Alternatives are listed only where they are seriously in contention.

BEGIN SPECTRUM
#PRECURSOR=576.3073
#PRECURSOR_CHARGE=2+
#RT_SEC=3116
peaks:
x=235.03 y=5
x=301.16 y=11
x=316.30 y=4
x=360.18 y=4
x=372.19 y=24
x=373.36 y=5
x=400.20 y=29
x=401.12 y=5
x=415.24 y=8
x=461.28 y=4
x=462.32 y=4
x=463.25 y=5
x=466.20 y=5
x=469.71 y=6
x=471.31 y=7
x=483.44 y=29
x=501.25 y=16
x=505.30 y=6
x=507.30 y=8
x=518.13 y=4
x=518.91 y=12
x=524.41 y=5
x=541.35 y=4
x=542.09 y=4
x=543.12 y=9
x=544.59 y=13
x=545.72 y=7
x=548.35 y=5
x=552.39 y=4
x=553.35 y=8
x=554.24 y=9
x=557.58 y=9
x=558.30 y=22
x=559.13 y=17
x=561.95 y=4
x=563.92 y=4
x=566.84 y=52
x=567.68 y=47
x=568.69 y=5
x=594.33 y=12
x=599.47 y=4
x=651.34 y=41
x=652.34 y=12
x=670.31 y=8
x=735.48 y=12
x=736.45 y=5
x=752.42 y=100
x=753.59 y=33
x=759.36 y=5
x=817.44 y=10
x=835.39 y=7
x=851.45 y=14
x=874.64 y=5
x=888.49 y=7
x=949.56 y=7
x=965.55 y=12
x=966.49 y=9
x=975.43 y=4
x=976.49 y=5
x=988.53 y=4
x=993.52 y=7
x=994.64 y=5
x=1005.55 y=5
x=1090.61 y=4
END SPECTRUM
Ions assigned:
360.18: y3 +NVK
507.30: y4 +F
594.33: y5 +S
651.34: y6 +G
752.42: y7 +T
851.45: y8 +V
965.55: y9 +N
483.44: y9^2
301.16: b3 +VSN
400.20: b4 +V
501.25: b5 +T
558.30: b6 +G
1005.55: b10
541.35: b6-17
888.49: b9-18
988.53: b10-17
372.19: a4
566.84: parent-18^2
401.12: b4 iso1
652.34: y6 iso1
753.59: y7 iso1
966.49: y9 iso1
Call: VSNVTGSFNVK
Posterior probability: 0.99
Chemical formula: C50H82N14O17
Calculated monoisotopic mass: 1150.5982 Da
Error: +1.6 ppm
Backbone bonds with an ion: 8 of 10
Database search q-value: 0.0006
Termini: one end was not made by the enzyme

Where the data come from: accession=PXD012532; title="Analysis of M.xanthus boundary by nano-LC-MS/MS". The sample material stems from Myxococcus xanthus DK 1622. Experimental condition: strain: DK1622; material: colony cells from interaction zone; medium: CTT agar (1.5%); pairing: wild type with wild type (non-boundary); genotype: wild type. Digestion of the proteins employed trypsin. The instrument was LTQ Orbitrap Velos, and the fragmentation method was CID. Fragments were measured at unit resolution, so match them within 0.5 m/z.